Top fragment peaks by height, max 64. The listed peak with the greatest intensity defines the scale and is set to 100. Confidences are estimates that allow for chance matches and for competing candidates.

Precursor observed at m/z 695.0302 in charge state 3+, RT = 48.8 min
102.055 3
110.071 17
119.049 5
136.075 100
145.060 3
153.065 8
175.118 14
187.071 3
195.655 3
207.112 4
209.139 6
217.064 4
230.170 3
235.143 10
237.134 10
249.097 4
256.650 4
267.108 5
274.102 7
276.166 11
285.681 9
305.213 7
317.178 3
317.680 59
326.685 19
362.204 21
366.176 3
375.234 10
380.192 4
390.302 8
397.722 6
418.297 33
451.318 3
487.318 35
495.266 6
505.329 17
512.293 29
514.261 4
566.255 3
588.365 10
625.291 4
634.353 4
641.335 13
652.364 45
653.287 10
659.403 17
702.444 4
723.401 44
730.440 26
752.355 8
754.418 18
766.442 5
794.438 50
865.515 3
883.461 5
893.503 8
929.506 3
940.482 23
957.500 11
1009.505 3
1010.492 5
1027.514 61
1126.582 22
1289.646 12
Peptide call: (tmtpro)-ISM(ox)AAYVSGELEHVTR
Estimated confidence: 0.99
Other contenders: nothing close
PTMs: a TMTpro tag on the N-terminus and oxidation on M3
Bonds covered: 15 of 15
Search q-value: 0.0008
Taxon: Homo sapiens
Precursor neutral mass: 2082.069 Da
Stretches of unproven order: none
Fragment assignments:
102.055 3 E immonium
110.071 17 H immonium
119.049 5 unknown
136.075 100 Y immonium
145.060 3 int SG
153.065 8 unknown
175.118 14 y1
187.071 3 int GE
195.655 3 unknown
207.112 4 unknown
209.139 6 int HV-CO
217.064 4 unknown
230.170 3 unknown
235.143 10 unknown
237.134 10 int HV
249.097 4 int EH-H2O
256.650 4 y4^2+
267.108 5 int EH
274.102 7 int SGE
276.166 11 y2
285.681 9 unknown
305.213 7 cleaved tag
317.178 3 unknown
317.680 59 unknown
326.685 19 unknown
362.204 21 unknown
366.176 3 int EHV
375.234 10 y3
380.192 4 int LEH
390.302 8 a1
397.722 6 unknown
418.297 33 b1
451.318 3 unknown
487.318 35 b2-H2O
495.266 6 y4-NH3
505.329 17 b2
512.293 29 y4
514.261 4 y9^2+
566.255 3 unknown
588.365 10 b3-CH4SO
625.291 4 unknown
634.353 4 b3-H2O
641.335 13 y5
652.364 45 b3
653.287 10 unknown
659.403 17 b4-CH4SO
702.444 4 unknown
723.401 44 b4
730.440 26 b5-CH4SO
752.355 8 unknown
754.418 18 y6
766.442 5 a5
794.438 50 b5
865.515 3 unknown
883.461 5 y7
893.503 8 b6-CH4SO
929.506 3 a6
940.482 23 y8
957.500 11 b6
1009.505 3 y9-H2O
1010.492 5 y9-NH3
1027.514 61 y9
1126.582 22 y10
1289.646 12 y11

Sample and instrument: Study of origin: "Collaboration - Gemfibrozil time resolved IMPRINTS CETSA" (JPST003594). The sample analysed here came from Homo sapiens. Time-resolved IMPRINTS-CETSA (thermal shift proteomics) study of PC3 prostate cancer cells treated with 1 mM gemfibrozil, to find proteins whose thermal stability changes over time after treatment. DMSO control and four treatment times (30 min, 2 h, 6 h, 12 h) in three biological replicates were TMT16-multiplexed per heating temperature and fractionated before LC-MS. Recorded for this sample: strain: PC3; fraction: 7. Proteins were subjected to digestion with trypsin. Measured on Q Exactive (HCD).